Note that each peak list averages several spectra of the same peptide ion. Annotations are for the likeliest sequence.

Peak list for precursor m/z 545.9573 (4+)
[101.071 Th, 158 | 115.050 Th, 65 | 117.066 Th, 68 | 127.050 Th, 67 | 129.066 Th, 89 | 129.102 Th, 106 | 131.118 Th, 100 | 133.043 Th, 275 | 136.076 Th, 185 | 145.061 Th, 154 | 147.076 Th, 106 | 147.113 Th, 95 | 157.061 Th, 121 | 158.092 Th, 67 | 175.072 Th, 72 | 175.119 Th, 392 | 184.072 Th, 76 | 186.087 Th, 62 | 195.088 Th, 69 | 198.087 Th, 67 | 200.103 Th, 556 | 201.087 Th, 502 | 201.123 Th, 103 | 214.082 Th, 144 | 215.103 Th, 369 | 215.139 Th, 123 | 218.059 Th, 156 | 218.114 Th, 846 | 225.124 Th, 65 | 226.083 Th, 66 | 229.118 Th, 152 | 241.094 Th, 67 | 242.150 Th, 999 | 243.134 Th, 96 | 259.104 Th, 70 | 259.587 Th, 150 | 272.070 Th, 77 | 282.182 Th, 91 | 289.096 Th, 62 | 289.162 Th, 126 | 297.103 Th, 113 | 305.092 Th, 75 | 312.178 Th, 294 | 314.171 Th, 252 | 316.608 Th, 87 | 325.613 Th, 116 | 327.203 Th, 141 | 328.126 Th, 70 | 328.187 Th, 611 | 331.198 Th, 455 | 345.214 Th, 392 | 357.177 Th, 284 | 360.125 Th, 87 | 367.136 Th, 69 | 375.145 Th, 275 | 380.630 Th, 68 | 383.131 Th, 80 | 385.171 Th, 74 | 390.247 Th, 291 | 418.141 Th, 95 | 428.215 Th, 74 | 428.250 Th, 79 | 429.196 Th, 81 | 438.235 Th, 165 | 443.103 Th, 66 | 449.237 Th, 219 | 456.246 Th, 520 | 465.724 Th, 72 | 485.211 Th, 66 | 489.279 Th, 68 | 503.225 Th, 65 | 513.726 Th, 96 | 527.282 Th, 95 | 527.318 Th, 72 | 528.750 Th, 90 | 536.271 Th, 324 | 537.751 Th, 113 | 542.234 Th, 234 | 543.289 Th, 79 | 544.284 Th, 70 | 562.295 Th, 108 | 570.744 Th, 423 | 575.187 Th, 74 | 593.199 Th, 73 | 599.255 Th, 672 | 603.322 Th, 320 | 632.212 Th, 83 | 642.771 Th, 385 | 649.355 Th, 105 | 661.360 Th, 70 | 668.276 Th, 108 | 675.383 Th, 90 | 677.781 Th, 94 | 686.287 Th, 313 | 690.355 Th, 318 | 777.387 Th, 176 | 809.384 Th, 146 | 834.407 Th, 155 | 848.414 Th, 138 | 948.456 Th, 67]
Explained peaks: 175.119 [y1], 312.178 [y2], 449.237 [y3], 225.124 [y3++], 536.271 [y4], 649.355 [y5], 809.384 [y6], 485.211 [y7++], 513.726 [y8++], 542.234 [y9++], 570.744 [y10++], 599.255 [y11++], 642.771 [y12++], 686.287 [y13++], 218.059 [b2], 305.092 [b3], 593.199 [b7], 158.092 [y1-NH3], 677.781 [y13-NH3++], 575.187 [b7-H2O], 632.212 [b8-H2O], 133.043 [a1], 259.104 [internal SGGG]
ID: C[Carbamidomethyl]GSSSGGGC[Carbamidomethyl]SSGGGGC[Carbamidomethyl]C[Carbamidomethyl]LSHHR (very strong, 99%)
Chemical formula: C78H125N33O33S4; Theoretical neutral mass: 2179.8000 Da; Cleavages seen: 16 of 21; Source protein: Late cornified envelope protein 1A (LCE1A, Q5T7P2); Stretches of unproven order: C1-G2, S4-G7, G8-C9

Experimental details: Sample source (organism): Homo sapiens. The experiment used HCD for fragmentation.